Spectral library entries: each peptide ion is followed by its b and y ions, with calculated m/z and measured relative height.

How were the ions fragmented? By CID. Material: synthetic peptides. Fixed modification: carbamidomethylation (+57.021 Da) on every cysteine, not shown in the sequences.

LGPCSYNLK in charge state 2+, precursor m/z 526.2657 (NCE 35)
-----
(147.1128,1) <y(1)+>
(171.1128,6) <b(2)+>
(260.1969,17) <y(2)+>
(268.1656,2) <b(3)+>
(269.1552,1) <y(4)++>
(374.2398,11) <y(3)+>
(392.6866,6) <y(6)++>
(428.1962,11) <b(4)+>
(441.2129,1000) <y(7)++>
(469.7237,209) <y(8)++>
(515.2283,9) <b(5)+>
(537.3031,21) <y(4)+>
(624.3351,61) <y(5)+>
(678.2916,5) <b(6)+>
(784.3658,30) <y(6)+>
(792.3345,11) <b(7)+>
(881.4186,49) <y(7)+>
(905.4186,17) <b(8)+>
(938.4400,39) <y(8)+>
-----

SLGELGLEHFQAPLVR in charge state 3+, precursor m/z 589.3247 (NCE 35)
-----
(175.1190,1) <y(1)+>
(194.1394,1) <y(3)++>
(201.1234,41) <b(2)+>
(242.6657,5) <y(4)++>
(258.1448,8) <b(3)+>
(274.1874,1) <y(2)+>
(278.1843,1) <y(5)++>
(342.2136,1) <y(6)++>
(387.1874,30) <b(4)+>
(387.2714,30) <y(3)+>
(415.7478,5) <y(7)++>
(468.7429,1) <b(9)++>
(484.2773,37) <y(8)++>
(484.3242,37) <y(4)+>
(500.2715,43) <b(5)+>
(542.2771,5) <b(10)++>
(548.7985,38) <y(9)++>
(555.3613,17) <y(5)+>
(557.2930,6) <b(6)+>
(605.3406,34) <y(10)++>
(606.3064,16) <b(11)++>
(633.8513,162) <y(11)++>
(670.3770,8) <b(7)+>
(683.4199,7) <y(6)+>
(690.3933,233) <y(12)++>
(746.8934,2) <b(14)++>
(754.9146,49) <y(13)++>
(783.4254,1000) <y(14)++>
(796.4276,1) <b(15)++>
(799.4196,4) <b(8)+>
(830.4883,4) <y(7)+>
(839.9674,3) <y(15)++>
(936.4785,3) <b(9)+>
(967.5472,1) <y(8)+>
(1083.5470,2) <b(10)+>
(1096.5898,1) <y(9)+>
(1209.6738,1) <y(10)+>
(1211.6055,1) <b(11)+>
(1282.6426,1) <b(12)+>
-----

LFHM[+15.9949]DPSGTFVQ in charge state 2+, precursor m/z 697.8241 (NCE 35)
-----
(246.1448,138) <y(2)+>
(261.1598,9) <b(2)+>
(379.1705,3) <b(6)++>
(393.2133,90) <y(3)+>
(398.2187,32) <b(3)+>
(422.6866,5) <b(7)++>
(451.1973,1) <b(8)++>
(494.2609,70) <y(4)+>
(501.7211,32) <b(9)++>
(545.2541,46) <b(4)+>
(551.2824,175) <y(5)+>
(575.2553,370) <b(10)++>
(624.7896,1000) <b(11)++>
(638.3144,16) <y(6)+>
(641.2820,18) <y(11)++>
(660.2810,350) <b(5)+>
(735.3672,254) <y(7)+>
(757.3338,20) <b(6)+>
(844.3658,93) <b(7)+>
(850.3941,26) <y(8)+>
(901.3873,62) <b(8)+>
(997.4295,20) <y(9)+>
(1002.4349,250) <b(9)+>
(1134.4884,31) <y(10)+>
(1149.5034,362) <b(10)+>
(1248.5718,640) <b(11)+>
(1281.5569,2) <y(11)+>
-----

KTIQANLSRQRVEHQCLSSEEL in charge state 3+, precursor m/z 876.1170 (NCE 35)
-----
(261.1445,13) <y(2)+>
(271.6685,6) <b(5)++>
(343.2340,16) <b(3)+>
(385.2320,4) <b(7)++>
(390.1871,18) <y(3)+>
(471.2926,16) <b(4)+>
(477.2191,28) <y(4)+>
(542.3297,12) <b(5)+>
(564.2512,28) <y(5)+>
(616.2666,32) <y(10)++>
(648.8784,117) <b(11)++>
(656.3726,18) <b(6)+>
(677.3352,52) <y(6)+>
(698.4126,48) <b(12)++>
(762.9339,656) <b(13)++>
(769.4567,35) <b(7)+>
(807.8807,6) <y(13)++>
(831.4633,687) <b(14)++>
(837.3658,49) <y(7)+>
(856.4887,38) <b(8)+>
(885.9312,9) <y(14)++>
(965.4244,76) <y(8)+>
(975.5079,66) <b(16)++>
(1012.5898,69) <b(9)+>
(1043.0107,180) <y(17)++>
(1075.5660,215) <b(18)++>
(1102.4834,190) <y(9)+>
(1119.0820,27) <b(19)++>
(1140.6484,8) <b(10)+>
(1142.5586,305) <y(19)++>
(1183.6033,520) <b(20)++>
(1249.6244,1000) <y(21)++>
(1296.7495,5) <b(11)+>
(1330.5944,14) <y(11)+>
(1486.6954,3) <y(12)+>
(1524.8605,2) <b(13)+>
(1614.7540,2) <y(13)+>
-----

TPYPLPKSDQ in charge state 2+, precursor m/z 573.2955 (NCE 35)
-----
(199.1077,31) <b(2)+>
(262.1034,17) <y(2)+>
(344.1872,49) <y(6)++>
(349.1354,7) <y(3)+>
(362.1711,277) <b(3)+>
(392.7136,91) <y(7)++>
(399.2314,10) <b(7)++>
(459.2238,22) <b(4)+>
(474.2453,1000) <y(8)++>
(477.2303,21) <y(4)+>
(500.2609,49) <b(9)++>
(522.7717,59) <y(9)++>
(669.3607,5) <b(6)+>
(687.3672,73) <y(6)+>
(784.4199,711) <y(7)+>
(797.4556,27) <b(7)+>
(884.4876,11) <b(8)+>
(947.4833,125) <y(8)+>
(999.5146,84) <b(9)+>
(1044.5360,1) <y(9)+>
-----

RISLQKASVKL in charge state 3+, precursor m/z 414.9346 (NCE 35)
-----
(132.1019,83) <y(1)+>
(180.1363,2) <y(3)++>
(223.6523,2) <y(4)++>
(235.6579,1) <b(4)++>
(259.1708,14) <y(5)++>
(260.1969,64) <y(2)+>
(270.1924,39) <b(2)+>
(299.6872,23) <b(5)++>
(323.2183,46) <y(6)++>
(357.2245,68) <b(3)+>
(359.2653,39) <y(3)+>
(363.7347,21) <b(6)++>
(387.2476,44) <y(7)++>
(399.2532,239) <b(7)++>
(442.7693,40) <b(8)++>
(443.7896,21) <y(8)++>
(446.2973,128) <y(4)+>
(470.3085,268) <b(4)+>
(487.3057,58) <y(9)++>
(492.3035,213) <b(9)++>
(517.3344,278) <y(5)+>
(543.8477,9) <y(10)++>
(556.3510,1000) <b(10)++>
(598.3671,353) <b(5)+>
(645.4294,95) <y(6)+>
(726.4621,42) <b(6)+>
(773.4880,3) <y(7)+>
(797.4992,7) <b(7)+>
(884.5312,5) <b(8)+>
(886.5720,2) <y(8)+>
(973.6041,1) <y(9)+>
(983.5997,26) <b(9)+>
-----

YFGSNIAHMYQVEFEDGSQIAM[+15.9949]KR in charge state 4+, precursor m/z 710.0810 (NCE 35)
-----
(212.1283,1) <y(5)+++>
(254.8145,1) <y(6)+++>
(261.1469,1) <y(4)++>
(283.8252,10) <y(7)+++>
(302.8324,1) <y(8)+++>
(303.2139,1) <y(2)+>
(311.1390,29) <b(2)+>
(317.6889,1) <y(5)++>
(341.1747,1) <y(9)+++>
(368.1605,4) <b(3)+>
(384.1889,1) <y(10)+++>
(433.2117,2) <y(11)+++>
(445.7114,2) <b(8)++>
(450.2493,2) <y(3)+>
(453.7449,8) <y(8)++>
(455.1925,2) <b(4)+>
(476.2259,1) <y(12)+++>
(509.2487,2) <y(13)+++>
(511.2317,5) <b(9)++>
(511.2584,5) <y(9)++>
(521.2864,5) <y(4)+>
(569.2354,3) <b(5)+>
(592.7633,6) <b(10)++>
(606.2893,6) <y(15)+++>
(634.3705,8) <y(5)+>
(649.3139,17) <y(11)++>
(656.7926,5) <b(11)++>
(682.3195,14) <b(6)+>
(695.6558,16) <y(17)+++>
(713.8352,1) <y(12)++>
(719.3348,10) <y(18)+++>
(753.3566,1) <b(7)+>
(762.4291,1) <y(6)+>
(763.3694,16) <y(13)++>
(770.8481,3) <b(13)++>
(795.0438,17) <y(20)+++>
(824.0545,29) <y(21)+++>
(827.3987,13) <y(14)++>
(843.0616,1000) <y(22)+++>
(849.4611,3) <y(7)+>
(888.4017,2) <b(23)+++>
(890.4155,4) <b(8)+>
(892.0845,101) <y(23)+++>
(906.4825,2) <y(8)+>
(908.9036,10) <b(15)++>
(908.9304,10) <y(15)++>
(966.4171,4) <b(16)++>
(974.4506,10) <y(16)++>
(1021.4560,3) <b(9)+>
(1021.5095,3) <y(9)+>
(1038.4438,1) <b(18)++>
(1042.9801,8) <y(17)++>
(1078.4987,3) <y(18)++>
(1102.4731,1) <b(19)++>
(1150.5521,1) <y(10)+>
(1184.5193,1) <b(10)+>
(1194.5337,3) <b(21)++>
(1235.5781,1) <y(21)++>
(1264.0889,1) <y(22)++>
(1297.6205,1) <y(11)+>
(1312.5779,1) <b(11)+>
(1332.0989,1) <b(23)++>
(1540.6890,1) <b(13)+>
-----

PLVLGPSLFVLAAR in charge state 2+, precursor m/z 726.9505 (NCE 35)
-----
(211.1441,100) <b(2)+>
(246.1561,26) <y(2)+>
(310.2125,315) <b(3)+>
(317.1932,41) <y(3)+>
(395.2527,114) <y(7)++>
(423.2966,176) <b(4)+>
(430.2773,71) <y(4)+>
(480.3181,185) <b(5)+>
(487.2951,50) <y(9)++>
(515.8058,51) <y(10)++>
(529.3456,64) <y(5)+>
(572.3478,64) <y(11)++>
(577.3708,107) <b(6)+>
(621.8821,189) <y(12)++>
(664.4028,81) <b(7)+>
(676.4141,193) <y(6)+>
(678.4241,86) <y(13)++>
(777.4869,54) <b(8)+>
(789.4981,144) <y(7)+>
(876.5302,64) <y(8)+>
(924.5553,33) <b(9)+>
(973.5829,698) <y(9)+>
(1023.6237,56) <b(10)+>
(1030.6044,1000) <y(10)+>
(1136.7078,26) <b(11)+>
(1143.6885,456) <y(11)+>
(1207.7449,24) <b(12)+>
(1242.7568,119) <y(12)+>
(1278.7820,52) <b(13)+>
(1355.8409,8) <y(13)+>
-----